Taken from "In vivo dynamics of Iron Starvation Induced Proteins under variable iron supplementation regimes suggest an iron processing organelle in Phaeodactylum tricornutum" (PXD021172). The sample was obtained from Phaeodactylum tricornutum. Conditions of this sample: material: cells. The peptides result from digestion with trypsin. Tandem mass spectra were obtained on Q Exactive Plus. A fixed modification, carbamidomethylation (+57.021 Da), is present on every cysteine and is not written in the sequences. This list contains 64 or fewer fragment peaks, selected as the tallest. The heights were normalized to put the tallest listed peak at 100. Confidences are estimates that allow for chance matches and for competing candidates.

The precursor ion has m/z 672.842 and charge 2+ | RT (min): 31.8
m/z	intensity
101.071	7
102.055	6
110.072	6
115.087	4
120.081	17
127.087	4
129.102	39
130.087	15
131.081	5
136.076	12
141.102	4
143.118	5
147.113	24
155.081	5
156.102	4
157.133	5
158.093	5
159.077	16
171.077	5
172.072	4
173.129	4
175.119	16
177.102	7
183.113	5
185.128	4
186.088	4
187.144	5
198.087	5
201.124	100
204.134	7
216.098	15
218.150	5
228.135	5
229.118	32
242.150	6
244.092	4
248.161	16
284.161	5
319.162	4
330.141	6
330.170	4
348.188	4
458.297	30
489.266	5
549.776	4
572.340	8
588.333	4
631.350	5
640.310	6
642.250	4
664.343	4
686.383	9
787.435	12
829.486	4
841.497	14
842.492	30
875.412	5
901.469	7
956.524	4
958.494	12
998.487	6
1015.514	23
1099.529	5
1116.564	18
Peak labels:
  147.113 y1
  248.161 y2
  458.297 y4
  572.340 y5
  686.383 y6
  787.435 y7
  901.469 y8
  958.494 y9
  1015.514 y10
  1116.564 y11
  229.118 b2
  330.170 b3
  129.102 y1-H2O
  130.087 y1-NH3
  998.487 y10-NH3
  1099.529 y11-NH3
  549.776 y11-H2O^2
  201.124 a2
  131.081 internal TG-CO
  159.077 internal TG
  172.072 internal GN
  198.087 internal NT-H2O
  216.098 internal NT
  330.141 internal NTN
First choice: DITGGNTNNPLTK
Confidence in the match: 99%
Modifications: none; Theoretical neutral mass: 1343.6681 Da; Explained intensity: 62%; Bond coverage: 10 of 12; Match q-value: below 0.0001; Protein: Pds-like3, phytoene desaturase-like protein (PHATRDRAFT_15806, B7GA36); Residues: 479-491; Taxon: Phaeodactylum tricornutum; Observed mass: 1343.669 Da; Order not fixed by the main ion series: D1-I2, P10-L11